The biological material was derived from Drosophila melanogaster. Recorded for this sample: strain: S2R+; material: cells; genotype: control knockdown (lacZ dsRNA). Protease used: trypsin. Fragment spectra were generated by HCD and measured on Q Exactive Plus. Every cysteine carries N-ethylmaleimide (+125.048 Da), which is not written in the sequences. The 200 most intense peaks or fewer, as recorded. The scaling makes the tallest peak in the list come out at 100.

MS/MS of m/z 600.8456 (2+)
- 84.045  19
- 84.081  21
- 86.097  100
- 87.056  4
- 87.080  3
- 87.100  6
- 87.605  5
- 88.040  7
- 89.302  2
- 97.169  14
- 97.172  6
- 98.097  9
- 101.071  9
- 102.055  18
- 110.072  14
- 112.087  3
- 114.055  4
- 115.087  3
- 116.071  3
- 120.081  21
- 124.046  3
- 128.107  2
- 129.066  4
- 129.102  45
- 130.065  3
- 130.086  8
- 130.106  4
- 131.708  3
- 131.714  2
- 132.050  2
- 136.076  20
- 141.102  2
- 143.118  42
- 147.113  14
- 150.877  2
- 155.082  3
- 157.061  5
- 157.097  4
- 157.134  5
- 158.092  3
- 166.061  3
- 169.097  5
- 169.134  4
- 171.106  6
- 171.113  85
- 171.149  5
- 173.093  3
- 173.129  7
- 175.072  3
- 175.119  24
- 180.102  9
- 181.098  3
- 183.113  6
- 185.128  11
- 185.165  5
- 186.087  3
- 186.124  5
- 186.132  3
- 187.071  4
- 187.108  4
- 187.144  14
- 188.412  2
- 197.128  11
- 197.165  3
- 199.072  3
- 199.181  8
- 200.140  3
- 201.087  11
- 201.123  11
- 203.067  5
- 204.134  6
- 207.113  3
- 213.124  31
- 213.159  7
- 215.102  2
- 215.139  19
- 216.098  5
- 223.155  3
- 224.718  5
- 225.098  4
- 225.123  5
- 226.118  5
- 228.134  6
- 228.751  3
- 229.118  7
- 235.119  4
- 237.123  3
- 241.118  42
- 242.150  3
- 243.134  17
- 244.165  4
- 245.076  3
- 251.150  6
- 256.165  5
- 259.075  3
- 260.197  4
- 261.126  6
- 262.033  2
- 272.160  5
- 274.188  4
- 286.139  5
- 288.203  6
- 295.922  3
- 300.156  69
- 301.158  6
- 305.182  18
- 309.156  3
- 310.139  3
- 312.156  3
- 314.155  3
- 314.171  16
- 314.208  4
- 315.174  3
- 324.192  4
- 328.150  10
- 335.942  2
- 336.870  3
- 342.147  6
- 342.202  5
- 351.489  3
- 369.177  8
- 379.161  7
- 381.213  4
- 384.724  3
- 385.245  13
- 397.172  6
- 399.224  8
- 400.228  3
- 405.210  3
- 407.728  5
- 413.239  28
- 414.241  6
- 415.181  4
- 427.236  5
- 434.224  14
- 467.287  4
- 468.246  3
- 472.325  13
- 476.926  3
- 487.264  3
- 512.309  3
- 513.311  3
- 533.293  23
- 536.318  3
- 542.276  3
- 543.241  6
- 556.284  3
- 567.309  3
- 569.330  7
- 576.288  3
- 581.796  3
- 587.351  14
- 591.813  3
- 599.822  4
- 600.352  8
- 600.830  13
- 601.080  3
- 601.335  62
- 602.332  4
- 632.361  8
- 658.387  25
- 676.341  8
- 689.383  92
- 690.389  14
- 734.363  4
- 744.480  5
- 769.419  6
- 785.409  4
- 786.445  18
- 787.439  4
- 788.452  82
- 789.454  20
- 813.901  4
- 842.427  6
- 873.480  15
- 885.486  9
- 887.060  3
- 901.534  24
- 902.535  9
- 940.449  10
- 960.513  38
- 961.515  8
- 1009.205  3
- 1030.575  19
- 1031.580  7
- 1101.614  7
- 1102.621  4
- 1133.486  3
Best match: VAEIVGVVETGK
Confidence: near certain, 99%
Mods: none; Backbone bonds with an ion: 11 of 11; Observed mass: 1199.677 Da; Order not fixed by the main ion series: none
Interpreted peaks: 147.113 [y1 +K], 204.134 [y2 +G], 305.182 [y3 +T], 434.224 [y4 +E], 533.293 [y5 +V], 632.361 [y6 +V], 689.383 [y7 +G], 788.452 [y8 +V], 901.534 [y9 +I], 1030.575 [y10 +E], 1101.614 [y11 +A], 171.113 [b2 +VA], 300.156 [b3 +E], 413.239 [b4 +I], 512.309 [b5 +V], 569.330 [b6 +G], 129.102 [y1-H2O], 130.086 [y1-NH3], 186.124 [y2-H2O], 187.108 [y2-NH3], 143.118 [a2], 272.160 [a3], 385.245 [a4], 157.097 [internal VG], 173.093 [internal AE-CO], 185.165 [internal IV-CO], 201.087 [internal AE], 201.123 [internal VE-CO], 213.159 [internal IV], 215.139 [internal EI-CO], 225.123 [internal EI-H2O], 229.118 [internal VE], 243.134 [internal EI], 256.165 [internal VGV], 314.171 [internal AEI], 324.192 [internal EIV-H2O], 342.202 [internal EIV], 399.224 [internal EIVG], 84.045 [imm E-H2O], 84.081 [imm K-NH3], 86.097 [imm L/I], 102.055 [imm E], 87.100 [imm L/I 13C], 130.106 [y1-H2O 13C], 301.158 [b3 13C], 315.174 [internal AEI 13C], 400.228 [internal EIVG 13C], 414.241 [b4 13C], 690.389 [y7 13C], 789.454 [y8 13C], 902.535 [y9 13C], 1031.580 [y10 13C], 1102.621 [y11 13C]